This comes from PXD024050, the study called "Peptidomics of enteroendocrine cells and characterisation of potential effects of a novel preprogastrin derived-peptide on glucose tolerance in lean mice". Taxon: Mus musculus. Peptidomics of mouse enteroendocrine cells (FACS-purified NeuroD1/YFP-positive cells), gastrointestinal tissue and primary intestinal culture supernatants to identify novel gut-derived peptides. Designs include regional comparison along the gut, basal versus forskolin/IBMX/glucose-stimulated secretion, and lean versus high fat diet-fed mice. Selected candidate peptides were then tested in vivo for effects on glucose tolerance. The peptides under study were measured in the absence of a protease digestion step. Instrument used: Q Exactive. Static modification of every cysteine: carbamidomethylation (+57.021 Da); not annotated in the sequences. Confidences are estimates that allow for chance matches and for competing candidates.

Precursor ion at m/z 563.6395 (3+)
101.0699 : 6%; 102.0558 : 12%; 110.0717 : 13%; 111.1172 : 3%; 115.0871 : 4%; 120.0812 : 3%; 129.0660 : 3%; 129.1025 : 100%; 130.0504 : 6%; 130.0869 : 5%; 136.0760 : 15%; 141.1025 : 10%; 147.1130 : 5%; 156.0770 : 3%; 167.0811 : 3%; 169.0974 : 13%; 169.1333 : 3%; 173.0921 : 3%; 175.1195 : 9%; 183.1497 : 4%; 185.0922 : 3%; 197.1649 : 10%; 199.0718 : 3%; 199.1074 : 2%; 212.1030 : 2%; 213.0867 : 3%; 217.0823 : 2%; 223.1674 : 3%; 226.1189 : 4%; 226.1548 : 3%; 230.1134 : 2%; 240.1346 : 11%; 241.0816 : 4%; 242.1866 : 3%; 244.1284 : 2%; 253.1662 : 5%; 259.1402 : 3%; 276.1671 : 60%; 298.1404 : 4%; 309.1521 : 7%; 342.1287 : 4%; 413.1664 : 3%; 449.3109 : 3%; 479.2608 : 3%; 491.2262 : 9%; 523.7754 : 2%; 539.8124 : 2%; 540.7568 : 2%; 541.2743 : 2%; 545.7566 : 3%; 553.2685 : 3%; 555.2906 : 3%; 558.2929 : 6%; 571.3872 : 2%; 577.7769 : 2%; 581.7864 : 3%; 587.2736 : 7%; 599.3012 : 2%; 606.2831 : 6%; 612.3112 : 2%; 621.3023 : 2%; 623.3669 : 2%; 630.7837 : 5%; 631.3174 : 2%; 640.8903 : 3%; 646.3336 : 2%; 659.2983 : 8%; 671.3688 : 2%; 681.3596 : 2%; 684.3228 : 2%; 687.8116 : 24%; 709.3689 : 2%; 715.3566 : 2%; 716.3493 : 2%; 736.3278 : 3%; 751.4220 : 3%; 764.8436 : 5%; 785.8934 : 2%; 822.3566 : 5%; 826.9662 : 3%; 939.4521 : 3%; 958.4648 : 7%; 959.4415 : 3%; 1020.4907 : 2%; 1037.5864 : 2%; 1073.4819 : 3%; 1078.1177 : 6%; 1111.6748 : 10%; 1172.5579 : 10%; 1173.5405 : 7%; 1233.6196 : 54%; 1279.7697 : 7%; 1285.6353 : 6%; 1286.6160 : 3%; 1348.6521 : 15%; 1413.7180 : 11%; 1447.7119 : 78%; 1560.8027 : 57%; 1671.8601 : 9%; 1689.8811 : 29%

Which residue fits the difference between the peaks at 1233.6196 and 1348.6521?
Peak-to-peak difference 115.0325; matches aspartate (D), residue mass 115.0269.

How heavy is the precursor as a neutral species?
Using (m/z − 1.00728) × 3, the mass is 1687.897 Da.

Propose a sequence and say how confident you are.
KIVDGRVVSETNDTR
Certainty: 0.90

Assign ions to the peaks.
{"102.0558": "immonium E", "175.1195": "y1", "242.1866": "b2", "259.1402": "y2-NH3", "276.1671": "y2", "606.2831": "y5", "715.3566": "y13-H2O++", "822.3566": "y7", "1020.4907": "y9", "1233.6196": "y11", "1348.6521": "y12", "1413.7180": "b13", "1447.7119": "y13", "1560.8027": "y14"}